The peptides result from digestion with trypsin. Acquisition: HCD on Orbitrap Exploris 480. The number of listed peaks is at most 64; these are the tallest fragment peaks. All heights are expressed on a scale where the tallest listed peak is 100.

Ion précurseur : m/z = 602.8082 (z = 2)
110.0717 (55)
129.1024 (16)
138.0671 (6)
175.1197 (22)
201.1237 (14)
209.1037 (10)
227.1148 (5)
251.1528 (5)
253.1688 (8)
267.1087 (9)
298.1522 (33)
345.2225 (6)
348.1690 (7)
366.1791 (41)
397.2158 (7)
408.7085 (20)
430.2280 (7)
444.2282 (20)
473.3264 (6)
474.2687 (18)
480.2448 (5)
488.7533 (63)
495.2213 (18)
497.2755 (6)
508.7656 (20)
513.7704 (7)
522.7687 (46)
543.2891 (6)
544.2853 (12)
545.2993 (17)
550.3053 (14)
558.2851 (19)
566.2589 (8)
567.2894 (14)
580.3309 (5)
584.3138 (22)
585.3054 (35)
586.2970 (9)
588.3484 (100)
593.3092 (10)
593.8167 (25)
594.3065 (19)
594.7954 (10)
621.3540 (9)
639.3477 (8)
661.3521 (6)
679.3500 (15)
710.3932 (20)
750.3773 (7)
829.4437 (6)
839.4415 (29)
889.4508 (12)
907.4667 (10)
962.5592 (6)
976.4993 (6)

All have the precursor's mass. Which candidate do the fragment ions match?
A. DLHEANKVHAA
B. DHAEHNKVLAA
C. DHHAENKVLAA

A

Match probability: 0.99
Peak assignments:
* 110.0717 = immonium H
* 201.1237 = a2
* 209.1037 = int. HA
* 251.1528 = int. LH
* 267.1087 = int. HE
* 298.1522 = y3
* 348.1690 = b3-H2O
* 366.1791 = b3
* 480.2448 = y9-NH3^2
* 488.7533 = y9^2
* 495.2213 = b4
* 522.7687 = b9^2
* 545.2993 = y10^2
* 558.2851 = b10^2
* 566.2589 = b5
* 710.3932 = y7
* 839.4415 = y8
* 889.4508 = b8-H2O
* 907.4667 = b8
* 976.4993 = y9